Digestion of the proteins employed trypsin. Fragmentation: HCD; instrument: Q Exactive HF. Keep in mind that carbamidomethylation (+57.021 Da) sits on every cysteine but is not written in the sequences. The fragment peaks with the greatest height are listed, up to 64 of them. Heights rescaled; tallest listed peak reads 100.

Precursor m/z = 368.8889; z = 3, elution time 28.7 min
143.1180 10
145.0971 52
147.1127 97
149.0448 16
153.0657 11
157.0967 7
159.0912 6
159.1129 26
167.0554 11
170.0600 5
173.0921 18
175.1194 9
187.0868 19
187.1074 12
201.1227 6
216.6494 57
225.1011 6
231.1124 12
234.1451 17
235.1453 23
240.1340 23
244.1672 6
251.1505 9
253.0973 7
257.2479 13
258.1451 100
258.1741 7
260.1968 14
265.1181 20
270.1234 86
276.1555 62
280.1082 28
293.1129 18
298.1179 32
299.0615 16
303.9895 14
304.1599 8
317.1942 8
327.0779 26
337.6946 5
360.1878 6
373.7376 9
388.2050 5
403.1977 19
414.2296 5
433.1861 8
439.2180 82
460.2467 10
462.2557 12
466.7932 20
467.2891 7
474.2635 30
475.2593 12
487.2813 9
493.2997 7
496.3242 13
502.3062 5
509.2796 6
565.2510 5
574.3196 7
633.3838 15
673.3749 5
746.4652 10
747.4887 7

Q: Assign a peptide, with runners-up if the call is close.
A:
#1 TASVLHHVIK 0.99

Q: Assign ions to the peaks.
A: y1 +K 147.1127, y2 +I 260.1968, y4 +HV 496.3242, y5 +H 633.3838, y5(2+) 317.1942, y6 +L 746.4652, y6(2+) 373.7376, y9(2+) +ASV 502.3062, b2 +TA 173.0921, y9-18(2+) 493.2997, b8-18(2+) 414.2296, a2 145.0971, int(ASV-18) 240.1340, int(ASV) 258.1451, int(VLHH) 487.2813

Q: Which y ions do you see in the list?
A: y1, y2, y4, y5, y6 and y9.

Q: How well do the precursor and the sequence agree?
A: By calculation the m/z is 368.8890, which means an error of -0.2 ppm.

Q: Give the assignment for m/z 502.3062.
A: Ion y9(2+) is the peak at m/z 502.3062: the last 9 residues (ASVLHHVIK), charge 2+.